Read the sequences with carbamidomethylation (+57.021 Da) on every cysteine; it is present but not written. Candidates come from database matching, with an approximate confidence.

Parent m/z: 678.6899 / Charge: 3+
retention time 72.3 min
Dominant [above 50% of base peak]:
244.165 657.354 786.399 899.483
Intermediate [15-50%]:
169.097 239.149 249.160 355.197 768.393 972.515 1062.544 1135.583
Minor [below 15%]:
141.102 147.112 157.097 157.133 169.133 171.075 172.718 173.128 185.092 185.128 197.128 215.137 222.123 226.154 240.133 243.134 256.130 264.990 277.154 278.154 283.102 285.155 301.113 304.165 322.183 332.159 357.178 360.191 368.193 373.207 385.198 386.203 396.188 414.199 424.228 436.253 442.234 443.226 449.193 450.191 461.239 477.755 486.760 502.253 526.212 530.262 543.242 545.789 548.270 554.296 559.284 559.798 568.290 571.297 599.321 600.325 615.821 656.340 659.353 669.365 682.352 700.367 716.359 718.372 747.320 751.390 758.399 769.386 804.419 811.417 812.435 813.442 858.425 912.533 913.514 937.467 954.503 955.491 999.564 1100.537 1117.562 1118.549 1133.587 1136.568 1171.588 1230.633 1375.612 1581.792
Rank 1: QKPVYTSPAYIEGNIEPK
Reliability: 0.99
Share of listed intensity explained: 75%
Cleavages seen: 10 of 17
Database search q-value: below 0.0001
Protein: Pyruvate oxidase (BATR1942_20900, A0ABN3ZHM6)
Location: 172-189
Organism: Bacillus atrophaeus
Fragment ions:
m/z 147.112: y1
m/z 157.097: internal SP-CO
m/z 169.097: b3-NH3 2+
m/z 169.133: internal PV-CO
m/z 185.092: internal SP
m/z 197.128: internal PV
m/z 215.137: internal IE-CO
m/z 226.154: y2-H2O
m/z 239.149: b2-H2O
m/z 240.133: b2-NH3
m/z 243.134: internal IE
m/z 244.165: y2
m/z 249.160: internal YI-CO
m/z 256.130: internal SPA
m/z 277.154: internal YI
m/z 283.102: internal EGN-H2O
m/z 285.155: internal GNI
m/z 301.113: internal EGN
m/z 332.159: internal PAY
m/z 355.197: y3-H2O
m/z 357.178: internal NIE
m/z 360.191: internal PVY
m/z 373.207: y3
m/z 414.199: internal IEGN
m/z 436.253: b4-NH3
m/z 442.234: b8-H2O 2+
m/z 461.239: internal PVYT
m/z 477.755: b9-H2O 2+
m/z 486.760: b9 2+
m/z 548.270: internal PVYTS
m/z 559.284: b10-H2O 2+
m/z 568.290: b10 2+
m/z 599.321: b5-NH3
m/z 615.821: y11 2+
m/z 657.354: y6
m/z 700.367: b6-NH3
m/z 768.393: y7-H2O
m/z 786.399: y7
m/z 804.419: b7
m/z 899.483: y8
m/z 954.503: b9-H2O
m/z 955.491: b9-NH3
m/z 972.515: b9
m/z 1062.544: y9
m/z 1117.562: b10-H2O
m/z 1118.549: b10-NH3
m/z 1133.587: y10
m/z 1135.583: b10
m/z 1230.633: y11
m/z 1581.792: y14

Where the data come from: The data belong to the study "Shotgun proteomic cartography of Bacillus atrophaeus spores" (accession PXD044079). Origin (species): Bacillus atrophaeus ATCC 9372. Shotgun proteomics was used to catalogue the proteome of Bacillus atrophaeus spores, a biological indicator used to test decontamination procedures. Four spore protein samples were analysed. The peptides result from digestion with trypsin. MS instrument: Q Exactive HF.